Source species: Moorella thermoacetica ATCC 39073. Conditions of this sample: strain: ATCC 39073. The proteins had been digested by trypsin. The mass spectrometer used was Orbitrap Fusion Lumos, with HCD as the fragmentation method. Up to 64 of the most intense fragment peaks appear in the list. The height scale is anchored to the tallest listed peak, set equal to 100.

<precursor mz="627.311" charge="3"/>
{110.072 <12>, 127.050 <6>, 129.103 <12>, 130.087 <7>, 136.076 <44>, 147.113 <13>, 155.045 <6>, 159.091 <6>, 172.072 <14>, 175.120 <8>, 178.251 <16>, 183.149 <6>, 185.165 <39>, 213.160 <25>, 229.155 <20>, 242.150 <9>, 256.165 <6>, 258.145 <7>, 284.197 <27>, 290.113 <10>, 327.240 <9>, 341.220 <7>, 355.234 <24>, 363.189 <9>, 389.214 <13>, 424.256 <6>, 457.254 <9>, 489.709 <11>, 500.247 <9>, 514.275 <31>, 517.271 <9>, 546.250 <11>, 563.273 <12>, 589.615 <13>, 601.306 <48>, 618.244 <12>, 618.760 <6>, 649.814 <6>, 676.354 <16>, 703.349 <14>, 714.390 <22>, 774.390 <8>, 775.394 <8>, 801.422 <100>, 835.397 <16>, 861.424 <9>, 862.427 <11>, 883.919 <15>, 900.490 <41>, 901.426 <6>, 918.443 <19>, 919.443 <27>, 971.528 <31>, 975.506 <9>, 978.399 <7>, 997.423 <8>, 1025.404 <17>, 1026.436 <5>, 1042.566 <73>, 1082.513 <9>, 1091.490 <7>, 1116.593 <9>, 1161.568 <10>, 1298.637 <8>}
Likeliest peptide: LPSFHHGEGEILAESEK (very high, 99%)
Modified residues: none
Formula: C83H126N22O28
Monoisotopic mass: 1878.9112 Da
Bonds covered: 10 of 16
Precursor neutral mass: 1878.911 Da
Order not fixed by the main ion series: S3-H5, G7-E8, G9-E10, A13-E14, S15-E16
Annotated peaks:
147.113,y1
363.189,y3
563.273,y5
676.354,y6
975.506,y9
1161.568,y11
1298.637,y12
649.814,y12++
835.397,y15++
883.919,y16++
589.615,y16+++
1091.490,b10
546.250,b10++
129.103,y1-H2O
130.087,y1-NH3
258.145,y2-H2O
183.149,a2
110.072,Imm-H
Further peaks fit a co-eluting peptide: VIAAVSLSGPANR (2+, m/z 627.86): y1 175.120, b2 213.160, b3 284.197, b4 355.234, y4 457.254, y5 514.275, y6 601.306, y7 714.390, y8 801.422, y9 900.490, y10 971.528, y11 1042.566